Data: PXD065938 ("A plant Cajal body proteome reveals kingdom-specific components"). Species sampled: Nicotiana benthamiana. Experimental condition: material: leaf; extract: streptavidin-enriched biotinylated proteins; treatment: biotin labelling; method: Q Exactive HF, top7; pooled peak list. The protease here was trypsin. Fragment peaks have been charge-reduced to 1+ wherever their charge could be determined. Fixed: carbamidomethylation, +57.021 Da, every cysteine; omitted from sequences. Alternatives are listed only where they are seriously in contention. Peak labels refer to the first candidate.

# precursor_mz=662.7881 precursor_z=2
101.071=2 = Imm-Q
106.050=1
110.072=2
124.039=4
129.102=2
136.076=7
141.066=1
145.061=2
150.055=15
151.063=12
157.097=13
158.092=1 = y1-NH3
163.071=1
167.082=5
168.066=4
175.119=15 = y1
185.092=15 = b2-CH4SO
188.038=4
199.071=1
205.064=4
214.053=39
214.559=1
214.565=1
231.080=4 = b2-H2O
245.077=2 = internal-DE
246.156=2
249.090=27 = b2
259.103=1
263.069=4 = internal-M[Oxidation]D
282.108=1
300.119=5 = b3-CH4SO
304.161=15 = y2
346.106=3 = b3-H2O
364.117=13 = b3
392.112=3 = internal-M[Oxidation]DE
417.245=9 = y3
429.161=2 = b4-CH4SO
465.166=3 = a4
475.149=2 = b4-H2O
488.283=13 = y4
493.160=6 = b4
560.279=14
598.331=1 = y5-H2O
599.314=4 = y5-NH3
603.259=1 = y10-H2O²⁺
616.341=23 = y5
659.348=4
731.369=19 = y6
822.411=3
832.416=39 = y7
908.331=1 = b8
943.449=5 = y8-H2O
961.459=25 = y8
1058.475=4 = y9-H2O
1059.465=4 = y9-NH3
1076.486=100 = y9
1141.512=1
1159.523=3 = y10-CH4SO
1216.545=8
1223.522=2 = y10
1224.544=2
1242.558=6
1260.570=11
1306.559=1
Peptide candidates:
* TM[Oxidation]DETDQAIER (confidence 99%)
Formula: C51H85N15O24S
Mass error: +0.3 ppm
Cleavages seen: 10 of 10
Measured neutral mass: 1323.562 Da
Stretches of unproven order: none